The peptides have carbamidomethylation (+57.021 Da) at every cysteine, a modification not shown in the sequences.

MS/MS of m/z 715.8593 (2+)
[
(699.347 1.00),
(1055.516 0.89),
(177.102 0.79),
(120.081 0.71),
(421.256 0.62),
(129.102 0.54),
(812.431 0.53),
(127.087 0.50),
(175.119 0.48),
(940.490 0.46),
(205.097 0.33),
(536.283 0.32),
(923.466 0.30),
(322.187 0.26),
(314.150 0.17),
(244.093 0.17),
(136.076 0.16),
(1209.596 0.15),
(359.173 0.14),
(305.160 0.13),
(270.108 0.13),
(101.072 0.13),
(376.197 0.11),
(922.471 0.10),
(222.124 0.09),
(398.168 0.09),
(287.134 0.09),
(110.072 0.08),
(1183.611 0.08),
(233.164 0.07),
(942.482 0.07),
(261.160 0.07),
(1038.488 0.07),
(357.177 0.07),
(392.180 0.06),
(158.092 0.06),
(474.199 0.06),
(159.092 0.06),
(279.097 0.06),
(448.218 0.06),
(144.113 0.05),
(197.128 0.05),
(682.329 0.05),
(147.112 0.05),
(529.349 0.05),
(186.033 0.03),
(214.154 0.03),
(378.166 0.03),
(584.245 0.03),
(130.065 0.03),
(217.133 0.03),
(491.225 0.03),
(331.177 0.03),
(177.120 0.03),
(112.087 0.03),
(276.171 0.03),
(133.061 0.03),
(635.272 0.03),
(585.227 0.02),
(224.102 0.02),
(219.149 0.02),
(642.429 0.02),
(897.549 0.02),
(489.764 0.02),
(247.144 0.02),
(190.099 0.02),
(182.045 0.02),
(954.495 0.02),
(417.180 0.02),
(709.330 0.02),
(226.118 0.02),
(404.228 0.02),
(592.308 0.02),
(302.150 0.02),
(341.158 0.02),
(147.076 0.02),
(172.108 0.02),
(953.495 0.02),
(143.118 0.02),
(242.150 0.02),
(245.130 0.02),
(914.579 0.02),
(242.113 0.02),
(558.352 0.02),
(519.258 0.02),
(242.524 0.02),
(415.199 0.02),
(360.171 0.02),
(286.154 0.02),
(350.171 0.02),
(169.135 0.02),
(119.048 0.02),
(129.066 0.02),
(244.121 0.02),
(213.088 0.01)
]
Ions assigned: y1 +R (175.119); y2 +F (322.187); y3 +V (421.256); y4 +D (536.283); y5 +Y (699.347); y6 +I (812.431); y7 +Q (940.490); y8 +D (1055.516); b2 +GF (205.097); b3 +K[Carbamyl] (376.197); b4 +D (491.225); b7 2+ +QIY (448.218); y1-NH3 (158.092); y2-NH3 (305.160); y3-NH3 (404.228); y4-NH3 (519.258); y7-H2O (922.471); y7-NH3 (923.466); y8-NH3 (1038.488); y9-NH3 (1209.596); b3-NH3 (359.173); b4-NH3 (474.199); a2 (177.102); QI-CO internal (214.154); VF-CO internal (219.149); QI internal (242.150); DQ internal (244.093); VF internal (247.144); YD internal (279.097); K[Carbamyl]D internal (287.134); DQI internal (357.177); YDV internal (378.166); IYD internal (392.180); Imm-Q (101.072); Imm-R-NH3 (112.087); Imm-F (120.081); Imm-Y (136.076)
Proposed peptide: GFK[Carbamyl]DQIYDVFR
Est. probability: 60%
Competing matches: [Carbamyl]-GFKDQIYDVFR (30%)
Protein: RNA helicase (DPMN_140832, A0A9D4G8B3)
Location: 194-204
Protein's organism: Dreissena polymorpha

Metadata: The sample was sourced from Dreissena polymorpha. The enzyme used for digestion was trypsin. Tandem mass spectra were obtained on Q Exactive HF.